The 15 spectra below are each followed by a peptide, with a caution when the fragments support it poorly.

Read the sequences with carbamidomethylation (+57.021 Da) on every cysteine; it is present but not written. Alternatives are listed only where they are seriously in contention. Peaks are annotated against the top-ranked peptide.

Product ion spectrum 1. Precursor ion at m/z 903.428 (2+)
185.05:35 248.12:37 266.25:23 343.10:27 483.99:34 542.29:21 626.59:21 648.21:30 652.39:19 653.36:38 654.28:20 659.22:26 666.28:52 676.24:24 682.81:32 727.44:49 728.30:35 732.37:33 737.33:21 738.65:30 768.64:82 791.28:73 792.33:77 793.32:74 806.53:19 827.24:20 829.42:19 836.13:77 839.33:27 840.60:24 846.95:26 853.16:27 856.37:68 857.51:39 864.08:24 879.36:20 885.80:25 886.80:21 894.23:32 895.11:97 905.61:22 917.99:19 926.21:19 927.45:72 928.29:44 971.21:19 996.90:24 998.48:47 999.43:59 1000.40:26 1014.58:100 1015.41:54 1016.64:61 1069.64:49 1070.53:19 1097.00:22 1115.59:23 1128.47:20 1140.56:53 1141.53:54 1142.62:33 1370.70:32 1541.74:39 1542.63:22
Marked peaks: -
Assignment: no peptide assigned

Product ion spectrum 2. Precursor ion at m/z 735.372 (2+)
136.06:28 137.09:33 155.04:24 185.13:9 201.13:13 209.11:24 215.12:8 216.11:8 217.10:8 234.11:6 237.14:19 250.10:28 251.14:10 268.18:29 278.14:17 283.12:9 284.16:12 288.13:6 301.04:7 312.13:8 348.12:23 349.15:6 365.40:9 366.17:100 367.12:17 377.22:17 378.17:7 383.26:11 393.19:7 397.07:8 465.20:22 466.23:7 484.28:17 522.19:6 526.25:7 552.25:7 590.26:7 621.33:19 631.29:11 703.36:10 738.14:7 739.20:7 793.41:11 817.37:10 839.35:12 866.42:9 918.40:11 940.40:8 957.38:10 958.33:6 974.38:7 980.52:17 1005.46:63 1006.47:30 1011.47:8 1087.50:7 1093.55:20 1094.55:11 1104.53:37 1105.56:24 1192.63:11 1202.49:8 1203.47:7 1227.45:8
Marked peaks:
- 155.04: y1
- 268.18: y2
- 383.26: y3
- 484.28: y4
- 631.29: y5
- 817.37: y7
- 918.40: y8
- 1005.46: y9
- 1104.53: y10
- 621.33: y11^2+
- 366.17: b3
- 465.20: b4
- 552.25: b5
- 839.35: b8
- 1202.49: b11
- 137.09: y1-18
- 250.10: y2-18
- 348.12: b3-18
- 201.13: a2
- 367.12: b3 M+1
- 1006.47: y9 M+1
- 1105.56: y10 M+1
- 1203.47: b11 M+1
Assignment: DLHVSTGEFTDLK[Label:13C(6)15N(2)] [confident, 99%]

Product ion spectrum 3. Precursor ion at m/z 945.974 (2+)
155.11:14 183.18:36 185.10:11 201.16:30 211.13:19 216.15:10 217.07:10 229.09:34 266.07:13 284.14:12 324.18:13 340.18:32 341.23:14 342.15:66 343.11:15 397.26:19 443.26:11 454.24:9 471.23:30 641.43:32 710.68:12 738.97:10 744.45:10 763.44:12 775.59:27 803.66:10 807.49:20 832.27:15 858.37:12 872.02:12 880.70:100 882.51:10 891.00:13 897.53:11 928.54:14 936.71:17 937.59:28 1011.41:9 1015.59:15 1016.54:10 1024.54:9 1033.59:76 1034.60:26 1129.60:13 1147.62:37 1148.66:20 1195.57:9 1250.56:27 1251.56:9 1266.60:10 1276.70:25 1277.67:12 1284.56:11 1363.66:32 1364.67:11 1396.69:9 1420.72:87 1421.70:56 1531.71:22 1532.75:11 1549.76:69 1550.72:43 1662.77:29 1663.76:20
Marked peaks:
- 155.11: y1
- 284.14: y2
- 397.26: y3
- 641.43: y5
- 807.49: y6
- 1033.59: y8
- 1147.62: y9
- 1276.70: y10
- 1363.66: y11
- 1420.72: y12
- 1549.76: y13
- 775.59: y13^2+
- 1662.77: y14
- 880.70: y15^2+
- 229.09: b2
- 342.15: b3
- 471.23: b4
- 744.45: b7
- 858.37: b8
- 1250.56: b11
- 266.07: y2-18
- 1015.59: y8-18
- 1129.60: y9-18
- 1531.71: y13-18
- 211.13: b2-18
- 324.18: b3-18
- 454.24: b4-17
- 201.16: a2
- 443.26: a4
- 1034.60: y8 M+1
- 1148.66: y9 M+1
- 1251.56: b11 M+1
- 1277.67: y10 M+1
- 1364.67: y11 M+1
- 1421.70: y12 M+1
- 1550.72: y13 M+1
- 1663.76: y14 M+1
Assignment: MPIEGSENPER[Label:13C(6)15N(4)]PFLEK[Label:13C(6)15N(2)] [confident, 99%]

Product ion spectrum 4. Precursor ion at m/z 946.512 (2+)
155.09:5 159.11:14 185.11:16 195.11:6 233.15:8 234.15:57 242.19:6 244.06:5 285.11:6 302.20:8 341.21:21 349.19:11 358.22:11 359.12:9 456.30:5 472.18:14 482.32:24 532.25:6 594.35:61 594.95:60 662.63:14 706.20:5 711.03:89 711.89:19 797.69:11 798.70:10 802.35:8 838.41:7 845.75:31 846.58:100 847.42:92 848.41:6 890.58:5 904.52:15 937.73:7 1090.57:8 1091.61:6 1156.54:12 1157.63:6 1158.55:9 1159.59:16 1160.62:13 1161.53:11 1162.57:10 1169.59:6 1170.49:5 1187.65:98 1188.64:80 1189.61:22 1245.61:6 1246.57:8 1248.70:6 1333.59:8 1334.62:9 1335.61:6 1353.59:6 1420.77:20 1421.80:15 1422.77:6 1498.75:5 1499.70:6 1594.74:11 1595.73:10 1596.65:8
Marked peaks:
- 185.11: y1
- 482.32: y4
- 904.52: y8
- 1090.57: y10
- 1187.65: y11
- 594.35: y11^2+
- 662.63: y12^2+
- 1420.77: y13
- 711.03: y13^2+
- 472.18: b4
- 802.35: b7
- 1594.74: b15
- 1169.59: y11-18
- 937.73: precursor-18^2+
- 159.11: W immonium
- 1091.61: y10 M+1
- 1188.64: y11 M+1
- 1421.80: y13 M+1
- 1595.73: b15 M+1
Assignment: LGWDPK[Label:13C(6)15N(2)]PGEGHLDALLR[Label:13C(6)15N(4)] [confident, 99%]

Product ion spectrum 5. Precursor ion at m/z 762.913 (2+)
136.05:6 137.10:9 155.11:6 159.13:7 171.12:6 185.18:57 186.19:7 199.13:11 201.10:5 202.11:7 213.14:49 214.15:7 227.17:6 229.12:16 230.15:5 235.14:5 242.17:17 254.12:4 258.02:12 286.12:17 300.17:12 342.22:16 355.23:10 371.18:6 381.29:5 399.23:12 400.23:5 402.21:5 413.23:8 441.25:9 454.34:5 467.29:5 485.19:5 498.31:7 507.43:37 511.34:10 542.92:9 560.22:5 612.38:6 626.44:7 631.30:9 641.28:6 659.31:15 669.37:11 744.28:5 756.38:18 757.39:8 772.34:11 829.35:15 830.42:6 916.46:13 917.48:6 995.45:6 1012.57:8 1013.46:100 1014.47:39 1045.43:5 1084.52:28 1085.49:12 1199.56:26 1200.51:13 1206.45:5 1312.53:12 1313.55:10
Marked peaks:
- 155.11: y1
- 242.17: y2
- 355.23: y3
- 454.34: y4
- 511.34: y5
- 612.38: y6
- 669.37: y7
- 756.38: y8
- 916.46: y9
- 1013.46: y10
- 507.43: y10^2+
- 1084.52: y11
- 542.92: y11^2+
- 1199.56: y12
- 1312.53: y13
- 213.14: b2
- 441.25: b4
- 137.10: y1-18
- 995.45: y10-18
- 498.31: y10-18^2+
- 185.18: a2
- 413.23: a4
- 757.39: y8 M+1
- 917.48: y9 M+1
- 1085.49: y11 M+1
- 1200.51: y12 M+1
- 1313.55: y13 M+1
Assignment: VLLDAPCSGTGVISK[Label:13C(6)15N(2)] [confident, 99%]

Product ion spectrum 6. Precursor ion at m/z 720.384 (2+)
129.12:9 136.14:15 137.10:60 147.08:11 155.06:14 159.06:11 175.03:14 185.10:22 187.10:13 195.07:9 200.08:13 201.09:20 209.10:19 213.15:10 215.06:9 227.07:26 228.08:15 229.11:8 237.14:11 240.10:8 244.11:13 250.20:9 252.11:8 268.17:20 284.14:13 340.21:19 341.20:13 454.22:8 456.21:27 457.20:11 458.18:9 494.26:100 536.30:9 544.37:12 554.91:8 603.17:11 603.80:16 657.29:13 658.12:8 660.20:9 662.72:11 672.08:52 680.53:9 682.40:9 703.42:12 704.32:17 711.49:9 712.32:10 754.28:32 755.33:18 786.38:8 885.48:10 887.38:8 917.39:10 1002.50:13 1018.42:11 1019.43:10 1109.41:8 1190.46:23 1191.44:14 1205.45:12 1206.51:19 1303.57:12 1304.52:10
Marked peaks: -
Assignment: none found

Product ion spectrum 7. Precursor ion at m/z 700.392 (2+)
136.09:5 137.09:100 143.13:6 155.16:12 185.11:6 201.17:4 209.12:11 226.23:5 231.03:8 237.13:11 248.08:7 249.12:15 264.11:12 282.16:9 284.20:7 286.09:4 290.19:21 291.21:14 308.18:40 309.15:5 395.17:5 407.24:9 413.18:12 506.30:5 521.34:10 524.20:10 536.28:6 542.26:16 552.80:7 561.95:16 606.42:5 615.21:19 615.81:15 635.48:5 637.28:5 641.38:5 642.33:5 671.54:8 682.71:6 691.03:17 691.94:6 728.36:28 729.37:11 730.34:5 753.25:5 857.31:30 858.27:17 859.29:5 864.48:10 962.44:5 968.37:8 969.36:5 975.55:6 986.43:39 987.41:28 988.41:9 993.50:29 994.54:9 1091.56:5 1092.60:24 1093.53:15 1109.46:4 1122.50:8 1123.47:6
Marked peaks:
- 155.16: y1
- 291.21: y2
- 521.34: y4
- 864.48: y7
- 993.50: y8
- 1092.60: y9
- 615.81: y10^2+
- 308.18: b3
- 407.24: b4
- 536.28: b5
- 637.28: b6
- 1109.46: b10
- 137.09: y1-18
- 975.55: y8-18
- 290.19: b3-18
- 962.44: b9-18
- 1091.56: b10-18
- 143.13: a2
- 994.54: y8 M+1
- 1093.53: y9 M+1
Assignment: GIHVETLETEK[Label:13C(6)15N(2)]K[Label:13C(6)15N(2)] [confident, 99%]

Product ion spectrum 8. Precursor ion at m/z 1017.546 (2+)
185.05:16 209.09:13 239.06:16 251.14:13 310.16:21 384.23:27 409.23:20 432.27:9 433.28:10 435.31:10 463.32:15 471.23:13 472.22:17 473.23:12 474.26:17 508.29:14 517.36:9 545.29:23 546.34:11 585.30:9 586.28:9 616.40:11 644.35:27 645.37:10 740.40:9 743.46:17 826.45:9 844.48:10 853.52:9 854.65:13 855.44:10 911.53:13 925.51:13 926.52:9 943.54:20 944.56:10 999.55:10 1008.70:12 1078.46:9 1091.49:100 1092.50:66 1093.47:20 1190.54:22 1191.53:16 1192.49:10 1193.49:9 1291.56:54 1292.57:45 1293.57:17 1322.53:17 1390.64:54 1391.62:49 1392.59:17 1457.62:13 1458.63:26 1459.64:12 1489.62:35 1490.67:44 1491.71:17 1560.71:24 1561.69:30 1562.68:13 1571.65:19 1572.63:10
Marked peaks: -
Assignment: no peptide assigned

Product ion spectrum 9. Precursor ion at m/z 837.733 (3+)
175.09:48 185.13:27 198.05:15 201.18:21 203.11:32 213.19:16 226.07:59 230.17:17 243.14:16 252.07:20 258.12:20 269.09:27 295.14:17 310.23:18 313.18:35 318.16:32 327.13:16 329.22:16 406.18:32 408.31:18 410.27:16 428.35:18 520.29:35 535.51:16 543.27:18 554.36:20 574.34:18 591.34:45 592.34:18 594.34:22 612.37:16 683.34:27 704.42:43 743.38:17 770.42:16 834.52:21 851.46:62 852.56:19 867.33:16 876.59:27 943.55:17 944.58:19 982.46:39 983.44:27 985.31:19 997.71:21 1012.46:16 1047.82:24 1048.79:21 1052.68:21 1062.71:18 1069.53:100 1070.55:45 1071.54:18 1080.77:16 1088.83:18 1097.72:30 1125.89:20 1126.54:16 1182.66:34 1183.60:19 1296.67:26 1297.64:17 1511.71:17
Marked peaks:
- 269.09: y2
- 406.18: y3
- 520.29: y4
- 591.34: y5
- 704.42: y6
- 851.46: y7
- 982.46: y8
- 1069.53: y9
- 535.51: y9^2+
- 1182.66: y10
- 1296.67: y11
- 985.31: y17^2+
- 1097.72: y19^2+
- 770.42: y20^3+
- 203.11: b2
- 318.16: b3
- 543.27: b5
- 743.38: b7
- 574.34: y5-17
- 834.52: y7-17
- 185.13: b2-18
- 175.09: a2
- 1511.71: y13 or b14-18
- 592.34: y5 M+1
- 852.56: y7 M+1
- 1070.55: y9 M+1
- 1183.60: y10 M+1
- 1297.64: y11 M+1
Assignment: MADPQSIQESQNLSMFLANHNK[Label:13C(6)15N(2)] [confident, 99%]

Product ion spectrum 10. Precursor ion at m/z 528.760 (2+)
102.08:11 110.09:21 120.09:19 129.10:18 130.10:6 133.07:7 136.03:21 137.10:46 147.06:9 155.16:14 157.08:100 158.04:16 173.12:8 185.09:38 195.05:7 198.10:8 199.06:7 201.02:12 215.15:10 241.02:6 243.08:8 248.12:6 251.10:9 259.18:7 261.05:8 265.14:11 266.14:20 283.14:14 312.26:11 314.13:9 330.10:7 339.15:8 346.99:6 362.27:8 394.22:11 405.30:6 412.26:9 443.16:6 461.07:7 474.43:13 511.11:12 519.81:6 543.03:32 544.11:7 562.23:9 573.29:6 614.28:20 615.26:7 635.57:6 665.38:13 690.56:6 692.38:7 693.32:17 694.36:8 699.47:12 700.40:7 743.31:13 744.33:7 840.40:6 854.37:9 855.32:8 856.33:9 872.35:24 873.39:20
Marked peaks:
- 155.16: y1
- 283.14: y2
- 412.26: y3
- 543.03: y4
- 614.28: y5
- 743.31: y6
- 872.35: y7
- 185.09: b2
- 314.13: b3
- 443.16: b4
- 137.10: y1-18
- 265.14: y2-18
- 266.14: y2-17
- 394.22: y3-18
- 854.37: y7-18
- 157.08: a2
- 519.81: precursor-18^2+
- 544.11: y4 M+1
- 615.26: y5 M+1
- 744.33: y6 M+1
Assignment: ALEEAMEQK[Label:13C(6)15N(2)] [confident, 99%]

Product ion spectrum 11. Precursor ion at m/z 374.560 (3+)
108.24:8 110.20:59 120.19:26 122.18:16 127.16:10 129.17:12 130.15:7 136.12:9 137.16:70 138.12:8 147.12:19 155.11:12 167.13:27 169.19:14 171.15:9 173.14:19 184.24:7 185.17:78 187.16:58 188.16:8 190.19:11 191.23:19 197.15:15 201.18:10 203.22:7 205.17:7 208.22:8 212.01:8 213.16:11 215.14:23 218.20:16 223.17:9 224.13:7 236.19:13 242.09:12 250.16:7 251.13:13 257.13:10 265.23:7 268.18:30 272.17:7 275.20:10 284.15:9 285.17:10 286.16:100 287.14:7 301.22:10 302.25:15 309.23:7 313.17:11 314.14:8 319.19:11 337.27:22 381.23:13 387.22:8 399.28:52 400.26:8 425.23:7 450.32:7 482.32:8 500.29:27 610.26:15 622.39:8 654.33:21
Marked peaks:
- 185.17: y1
- 286.16: y2
- 399.28: y3
- 500.29: y4
- 236.19: b2
- 337.27: b3
- 169.19: b3^2+
- 450.32: b4
- 622.39: b6
- 167.13: y1-18
- 268.18: y2-18
- 381.23: y3-18
- 482.32: y4-18
- 218.20: b2-18
- 319.19: b3-18
- 208.22: a2
- 309.23: a3
- 400.26: y3 M+1
Assignment: K[Label:13C(6)15N(2)]VTLGDTLTR[Label:13C(6)15N(4)] [confident, 99%]

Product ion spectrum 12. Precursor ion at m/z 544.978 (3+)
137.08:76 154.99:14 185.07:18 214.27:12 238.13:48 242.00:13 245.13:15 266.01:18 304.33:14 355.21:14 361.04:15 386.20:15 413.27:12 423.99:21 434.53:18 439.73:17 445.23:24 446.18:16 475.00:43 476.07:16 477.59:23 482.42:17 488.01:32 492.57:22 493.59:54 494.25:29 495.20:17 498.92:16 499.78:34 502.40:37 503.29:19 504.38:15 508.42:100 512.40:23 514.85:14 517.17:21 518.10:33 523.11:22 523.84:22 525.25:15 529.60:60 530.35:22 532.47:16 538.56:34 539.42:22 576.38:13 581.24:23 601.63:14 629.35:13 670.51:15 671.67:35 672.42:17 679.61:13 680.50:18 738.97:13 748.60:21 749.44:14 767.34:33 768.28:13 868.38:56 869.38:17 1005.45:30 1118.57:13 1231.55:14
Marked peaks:
- 185.07: y1
- 445.23: y3
- 581.24: y4
- 767.34: y6
- 868.38: y7
- 434.53: y7^2+
- 1005.45: y8
- 1118.57: y9
- 1231.55: y10
- 680.50: y11^2+
- 499.78: y12^3+
- 768.28: y6 M+1
- 869.38: y7 M+1
Assignment: K[Label:13C(6)15N(2)]HQIIHTGEK[Label:13C(6)15N(2)]PYR[Label:13C(6)15N(4)] [confident, 99%]

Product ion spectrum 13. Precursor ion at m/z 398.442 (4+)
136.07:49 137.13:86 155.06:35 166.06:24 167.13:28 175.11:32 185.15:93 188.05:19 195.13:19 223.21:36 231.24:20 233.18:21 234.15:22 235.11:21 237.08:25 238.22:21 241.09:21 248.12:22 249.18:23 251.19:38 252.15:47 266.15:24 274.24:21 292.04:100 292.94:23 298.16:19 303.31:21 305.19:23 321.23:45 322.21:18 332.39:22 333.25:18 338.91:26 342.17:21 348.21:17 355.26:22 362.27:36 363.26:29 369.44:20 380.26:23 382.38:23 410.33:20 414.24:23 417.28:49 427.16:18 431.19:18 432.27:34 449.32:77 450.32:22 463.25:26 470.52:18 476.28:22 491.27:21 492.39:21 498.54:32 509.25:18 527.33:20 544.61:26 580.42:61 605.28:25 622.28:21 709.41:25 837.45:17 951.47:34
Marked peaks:
- 185.15: y1
- 321.23: y2
- 449.32: y3
- 580.42: y4
- 709.41: y5
- 355.26: y5^2+
- 837.45: y6
- 951.47: y7
- 476.28: y7^2+
- 167.13: y1-18
- 622.28: b5-18
- 233.18: a2
- 362.27: a3
- 450.32: y3 M+1
Assignment: MEELHNQEMQK[Label:13C(6)15N(2)]R[Label:13C(6)15N(4)] [confident, 99%]

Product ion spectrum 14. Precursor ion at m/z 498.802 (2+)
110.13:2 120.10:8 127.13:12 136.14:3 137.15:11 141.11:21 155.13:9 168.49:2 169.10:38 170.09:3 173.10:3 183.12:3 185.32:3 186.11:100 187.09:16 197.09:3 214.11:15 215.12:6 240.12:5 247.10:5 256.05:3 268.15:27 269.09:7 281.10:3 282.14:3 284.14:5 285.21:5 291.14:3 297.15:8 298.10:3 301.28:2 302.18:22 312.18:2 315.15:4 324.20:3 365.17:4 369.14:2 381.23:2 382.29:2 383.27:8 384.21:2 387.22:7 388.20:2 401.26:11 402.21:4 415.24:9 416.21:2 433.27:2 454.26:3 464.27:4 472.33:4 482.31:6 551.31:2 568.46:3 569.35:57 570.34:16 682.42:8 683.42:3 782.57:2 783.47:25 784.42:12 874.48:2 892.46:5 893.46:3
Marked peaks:
- 155.13: y1
- 302.18: y2
- 401.26: y3
- 472.33: y4
- 569.35: y5
- 682.42: y6
- 783.47: y7
- 214.11: b2
- 315.15: b3
- 137.15: y1-18
- 284.14: y2-18
- 454.26: y4-18
- 551.31: y5-18
- 197.09: b2-17
- 297.15: b3-18
- 186.11: a2
- 120.10: F immonium
- 402.21: y3 M+1
- 570.34: y5 M+1
- 683.42: y6 M+1
- 784.42: y7 M+1
Assignment: NVTLPAVFK[Label:13C(6)15N(2)] [confident, 99%]

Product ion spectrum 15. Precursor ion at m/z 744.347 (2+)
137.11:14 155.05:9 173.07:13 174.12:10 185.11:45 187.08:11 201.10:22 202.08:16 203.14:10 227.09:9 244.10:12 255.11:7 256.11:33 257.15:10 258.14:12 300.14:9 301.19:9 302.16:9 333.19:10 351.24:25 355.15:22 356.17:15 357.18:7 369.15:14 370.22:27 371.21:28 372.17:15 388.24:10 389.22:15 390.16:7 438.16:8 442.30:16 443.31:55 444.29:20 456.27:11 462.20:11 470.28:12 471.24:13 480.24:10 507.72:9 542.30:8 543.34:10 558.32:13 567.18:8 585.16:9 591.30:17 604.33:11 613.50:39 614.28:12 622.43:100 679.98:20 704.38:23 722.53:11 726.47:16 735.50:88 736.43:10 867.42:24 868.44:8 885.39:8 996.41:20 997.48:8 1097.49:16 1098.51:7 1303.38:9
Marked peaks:
- 185.11: y1
- 351.24: y2
- 480.24: y3
- 722.53: y5
- 885.39: y6
- 443.31: y6^2+
- 507.72: y7^2+
- 558.32: y8^2+
- 622.43: y9^2+
- 679.98: y10^2+
- 1303.38: b10
- 333.19: y2-18
- 462.20: y3-18
- 591.30: y4-18
- 704.38: y5-18
- 867.42: y6-18
- 996.41: y7-18
- 1097.49: y8-18
- 613.50: y9-18^2+
- 227.09: b2-18
- 355.15: b3-18
- 456.27: b4-18
- 585.16: b5-18
- 735.50: precursor-18^2+
Assignment: EDQTEYLEER[Label:13C(6)15N(4)]R[Label:13C(6)15N(4)] [confident, 99%]

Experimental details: The sample material stems from Homo sapiens. Instrument of acquisition: Orbitrap Fusion. Fragments were measured at unit resolution, so match them within 0.5 m/z.